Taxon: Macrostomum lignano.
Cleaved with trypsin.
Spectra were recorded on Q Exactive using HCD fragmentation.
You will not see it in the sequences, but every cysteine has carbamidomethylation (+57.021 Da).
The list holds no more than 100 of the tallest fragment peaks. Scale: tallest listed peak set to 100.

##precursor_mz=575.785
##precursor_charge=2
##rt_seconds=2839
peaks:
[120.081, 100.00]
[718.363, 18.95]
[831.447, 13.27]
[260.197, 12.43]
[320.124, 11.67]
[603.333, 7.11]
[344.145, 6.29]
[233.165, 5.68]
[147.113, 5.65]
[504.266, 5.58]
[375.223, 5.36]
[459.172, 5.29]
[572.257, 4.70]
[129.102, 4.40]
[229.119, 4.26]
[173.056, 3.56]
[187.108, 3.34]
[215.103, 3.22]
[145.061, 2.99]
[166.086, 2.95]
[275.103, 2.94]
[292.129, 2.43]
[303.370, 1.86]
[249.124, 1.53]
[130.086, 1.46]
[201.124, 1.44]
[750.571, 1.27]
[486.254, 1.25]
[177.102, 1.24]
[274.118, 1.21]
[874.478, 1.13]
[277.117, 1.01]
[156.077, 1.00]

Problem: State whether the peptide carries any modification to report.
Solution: None to report.

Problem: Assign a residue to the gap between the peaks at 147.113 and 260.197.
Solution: Difference 113.084, in line with leucine or isoleucine (L/I) (residue mass 113.084).

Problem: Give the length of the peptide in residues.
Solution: 10 residues in total.

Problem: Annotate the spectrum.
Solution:
m/z 147.113: y1 +K
m/z 260.197: y2 +L
m/z 375.223: y3 +D
m/z 504.266: y4 +E
m/z 603.333: y5 +V
m/z 718.363: y6 +D
m/z 831.447: y7 +I
m/z 173.056: b2 +DG
m/z 320.124: b3 +F
m/z 129.102: y1-H2O
m/z 130.086: y1-NH3
m/z 486.254: y4-H2O
m/z 145.061: a2
m/z 292.129: a3
m/z 187.108: internal DV-CO
m/z 201.124: internal ID-CO
m/z 215.103: internal DV
m/z 229.119: internal ID
m/z 344.145: internal DVE
m/z 459.172: internal DVED
m/z 120.081: F immonium

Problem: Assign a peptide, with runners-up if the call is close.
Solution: DGFIDVEDLK, probability 0.99

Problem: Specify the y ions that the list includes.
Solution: y1, y2, y3, y4, y5, y6 and y7.

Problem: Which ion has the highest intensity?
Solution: Peak m/z 120.081 -> F immonium: the immonium ion of phenylalanine.

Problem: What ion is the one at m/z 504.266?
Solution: m/z 504.266 is assigned as y4, that is, the last 4 residues (EDLK), charge 1+.